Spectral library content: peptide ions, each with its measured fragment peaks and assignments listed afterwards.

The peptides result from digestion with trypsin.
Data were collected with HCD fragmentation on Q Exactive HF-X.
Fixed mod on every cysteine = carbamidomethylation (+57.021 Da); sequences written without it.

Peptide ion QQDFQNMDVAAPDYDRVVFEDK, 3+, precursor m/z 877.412
(101.073,1761) a1
(120.083,7364) immonium F
(129.068,1559)
(129.104,2022) y1-H2O
(130.088,1307) y1-NH3
(146.094,2218)
(147.115,3063) y1
(177.104,4762)
(205.100,2324)
(232.143,1121)
(235.111,2140)
(239.117,1529) b2-H2O
(240.101,4782) b2-NH3
(257.128,1847) b2
(262.145,5086) y2
(276.138,1238) int FQ
(282.185,1540)
(286.143,1485) int DVA
(354.146,1568) b3-H2O
(355.129,8978) b3-NH3
(361.123,1177) int NMD
(373.176,1083) y3-H2O
(377.150,2018)
(391.185,1270) y3
(462.239,1296)
(474.205,3016)
(501.216,1137) b4-H2O
(502.201,2754) b4-NH3
(538.258,2500) y4
(585.802,1321) y9++
(630.264,1092) b5-NH3
(691.842,7746) y11++
(727.370,3991)
(727.862,2676)
(744.304,1394) b6-NH3
(762.880,4248) y13++
(799.888,1456)
(812.416,3320) y14++
(854.523,1389)
(865.735,1234)
(869.929,3729) y15++
(871.412,8627) parent-H2O+++
(875.344,1123) b7-NH3
(907.926,1786)
(935.454,3425) y16++
(964.947,3158)
(989.389,2192) b8-H2O
(990.379,1047) b8-NH3
(992.474,4686) y17++
(1029.469,3202)
(1047.992,2522) y18-NH3++
(1050.497,1574)
(1056.501,1464) y18++
(1072.986,10000)
(1080.549,1090)
(1129.531,3042)
(1179.609,1253)
(1187.557,2320) y20++
(1215.554,3831)
(1236.569,1069)
(1283.613,1381)
(1382.677,5907) y11
(1453.716,1827) y12
(1524.755,1268) y13
Est. probability: 99%

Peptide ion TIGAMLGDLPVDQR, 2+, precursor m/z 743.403
(101.073,723) immonium Q
(104.055,2043) immonium M
(120.083,1799)
(129.104,920)
(143.120,678)
(175.121,1602) y1
(183.116,768)
(183.152,5073) int LP-CO
(187.111,2264)
(187.147,10000) a2
(199.183,714)
(200.142,693)
(211.112,744)
(211.147,2441) int LP
(215.108,924)
(215.142,2939) b2
(228.137,2917)
(246.094,866)
(260.110,1910) int GAM
(272.164,3743) b3
(297.197,731)
(303.182,8184) y2
(315.208,1033) a4
(325.192,2242) b4-H2O
(333.193,935)
(343.150,967)
(343.203,2866) b4
(345.156,765)
(358.218,896)
(373.196,971) int IGAM
(390.216,890)
(398.249,918)
(418.210,764) y3
(456.233,2788) b5-H2O
(474.245,1454) b5
(532.280,1489)
(569.321,1570) b6-H2O
(589.302,3188)
(614.334,5723) y5
(628.805,931)
(629.305,2078)
(666.331,853)
(720.348,2930)
(727.420,5005) y6
(766.348,1131)
(813.482,678)
(829.396,1348)
(833.447,730)
(842.447,1880) y7
(890.453,1759)
(898.390,1333)
(899.475,9556) y8
(914.470,731)
(942.482,1482)
(1012.557,5415) y9
(1041.548,982)
(1044.462,896)
(1045.462,2290)
(1046.462,3945)
(1047.462,4292)
(1143.599,3110) y10
(1256.607,1329)
(1257.604,2297)
(1271.660,4353) y12
Est. probability: 99%

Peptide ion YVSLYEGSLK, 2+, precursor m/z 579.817
(103.496,314)
(119.051,173)
(129.104,254) y1-H2O
(136.078,6870) immonium Y
(138.093,200)
(141.104,348)
(147.115,357) y1
(155.120,1063)
(159.079,239)
(173.131,532)
(175.122,994)
(183.116,1482)
(199.183,373)
(200.142,10000)
(201.126,249)
(209.106,175)
(210.079,278)
(211.111,740)
(215.142,279)
(227.178,360)
(228.138,3176)
(235.148,7788) a2
(260.201,198) y2
(263.143,1512) b2
(267.149,428)
(270.149,255)
(276.139,230)
(288.208,363)
(293.117,228)
(295.134,216)
(300.919,249)
(311.176,296)
(312.159,339)
(329.187,746)
(332.165,405) b3-H2O
(347.235,244) y3
(350.178,338) b3
(359.246,653)
(364.190,202) int SLY
(404.256,1022) y4
(457.248,513)
(472.331,993)
(518.780,518)
(533.301,706) y5
(553.786,172)
(562.300,225)
(570.812,350) parent-H2O++
(601.376,278)
(619.281,240)
(648.395,210)
(658.398,2708)
(696.366,1377) y6
(756.409,212)
(773.426,1978)
(809.448,390) y7
(813.434,207)
(830.448,5610)
(878.473,395) y8-H2O
(887.481,242)
(896.485,5386) y8
(913.489,381)
(931.496,7769)
(995.556,379) y9
(1054.571,882)
Est. probability: 99%